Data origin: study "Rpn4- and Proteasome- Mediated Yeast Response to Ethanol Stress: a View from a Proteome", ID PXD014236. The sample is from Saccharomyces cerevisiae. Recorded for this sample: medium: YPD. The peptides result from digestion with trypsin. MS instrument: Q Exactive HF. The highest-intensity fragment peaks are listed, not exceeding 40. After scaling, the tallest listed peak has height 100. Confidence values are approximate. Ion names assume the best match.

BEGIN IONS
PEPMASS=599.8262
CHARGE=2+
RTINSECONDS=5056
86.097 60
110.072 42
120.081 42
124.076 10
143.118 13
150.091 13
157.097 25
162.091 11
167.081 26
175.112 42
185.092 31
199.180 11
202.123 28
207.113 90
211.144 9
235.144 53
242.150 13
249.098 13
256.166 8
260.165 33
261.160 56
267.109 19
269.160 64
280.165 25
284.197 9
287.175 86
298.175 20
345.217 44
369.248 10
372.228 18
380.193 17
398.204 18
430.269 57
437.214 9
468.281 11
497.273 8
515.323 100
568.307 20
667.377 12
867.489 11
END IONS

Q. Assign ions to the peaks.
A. y2+ = 269.160 | y3+ = 398.204 | y4+ = 497.273 | y5+ = 568.307 | y6+ = 667.377 | y8+ = 867.489 | y3-H2O+ = 380.193 | a2+ = 207.113 | internal PSL-H2O = 280.165 | internal LVA = 284.197 | internal PSL = 298.175 | internal AVEH = 437.214 | internal PSLVA = 468.281 | imm(L/I) = 86.097 | imm(H) = 110.072 | imm(F) = 120.081

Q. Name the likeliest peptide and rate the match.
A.
* SFPSLVAVEHL: confident

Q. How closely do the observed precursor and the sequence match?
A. The mass error is -1.3 ppm, as the calculated m/z is 599.8270.